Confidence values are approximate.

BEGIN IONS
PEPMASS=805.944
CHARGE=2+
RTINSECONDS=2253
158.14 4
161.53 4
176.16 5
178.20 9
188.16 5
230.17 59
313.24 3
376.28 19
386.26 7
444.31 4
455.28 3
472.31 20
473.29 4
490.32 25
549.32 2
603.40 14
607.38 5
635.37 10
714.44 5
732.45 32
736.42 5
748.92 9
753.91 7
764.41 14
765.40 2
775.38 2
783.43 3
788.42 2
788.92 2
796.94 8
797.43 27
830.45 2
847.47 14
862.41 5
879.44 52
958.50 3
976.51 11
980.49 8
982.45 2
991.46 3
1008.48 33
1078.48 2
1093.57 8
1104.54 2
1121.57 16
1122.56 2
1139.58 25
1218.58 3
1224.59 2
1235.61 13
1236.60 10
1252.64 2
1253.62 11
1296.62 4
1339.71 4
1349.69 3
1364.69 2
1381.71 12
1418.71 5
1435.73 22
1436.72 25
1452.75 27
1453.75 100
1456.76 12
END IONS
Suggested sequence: NK(tmt)YEDEINK(tmt) - confident
Chemical formula: C65[13C]8H117N15[15N]2O23; Share of listed intensity explained: 61%; Bond coverage: 8 of 8; Precursor neutral mass: 1609.873 Da; Residues the ladder does not order: none
Peak labels: 230.17 = tag ion, 376.28 = y1, 444.31 = a2, 455.28 = b2-NH3, 472.31 = b2, 473.29 = y2-NH3, 490.32 = y2, 603.40 = y3, 607.38 = a3, 635.37 = b3, 714.44 = y4-H2O, 732.45 = y4, 736.42 = a4, 748.92 = y8++, 764.41 = b4, 765.40 = int. K(tmt)YED, 796.94 = parent-H2O++, 797.43 = parent-NH3++, 830.45 = y5-NH3, 847.47 = y5, 862.41 = b5-NH3, 879.44 = b5, 958.50 = y6-H2O, 976.51 = y6, 980.49 = a6, 991.46 = b6-NH3, 1008.48 = b6, 1093.57 = a7, 1104.54 = b7-NH3, 1121.57 = b7, 1122.56 = y7-NH3, 1139.58 = y7, 1218.58 = b8-NH3, 1235.61 = b8

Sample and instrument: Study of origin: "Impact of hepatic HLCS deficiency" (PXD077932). Species of origin: Mus musculus. Sample conditions: run type: fraction series; material: liver; genotype: Hlcs floxed; time: 24 h fasted; tmt mix: eGFP-injected control and iCre-injected Hlcs liver knockout; fraction: 22. The digesting enzyme was trypsin. Instrument: Orbitrap Fusion Lumos; fragmentation: HCD.